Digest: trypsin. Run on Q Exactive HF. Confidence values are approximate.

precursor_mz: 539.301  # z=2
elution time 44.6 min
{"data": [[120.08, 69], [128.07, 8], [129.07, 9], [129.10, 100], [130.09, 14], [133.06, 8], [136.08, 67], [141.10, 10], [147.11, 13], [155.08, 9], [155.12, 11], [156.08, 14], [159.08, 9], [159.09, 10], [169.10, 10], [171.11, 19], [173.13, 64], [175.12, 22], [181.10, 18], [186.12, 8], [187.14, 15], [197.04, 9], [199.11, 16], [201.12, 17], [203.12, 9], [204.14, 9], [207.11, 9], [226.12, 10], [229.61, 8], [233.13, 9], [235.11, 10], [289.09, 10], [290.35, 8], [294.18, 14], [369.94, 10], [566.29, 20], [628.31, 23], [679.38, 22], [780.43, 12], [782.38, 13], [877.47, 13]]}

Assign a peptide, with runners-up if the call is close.
SIPTIGFNTK
Confidence: almost certain

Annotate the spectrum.
120.08 -> imm. F | 129.10 -> y1-H2O | 130.09 -> y1-NH3 | 147.11 -> y1 | 173.13 -> a2 | 201.12 -> b2 | 566.29 -> y5 | 679.38 -> y6 | 780.43 -> y7 | 877.47 -> y8

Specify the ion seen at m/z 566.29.
m/z 566.29 is due to y5, that is, the last 5 residues (GFNTK), charge 1+.

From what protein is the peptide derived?
MOSC N-terminal beta barrel domain family protein (An11g01790, A0A254UJB1, Aspergillus niger), residues 49 to 58; the same sequence is also encoded elsewhere (other genes: 6).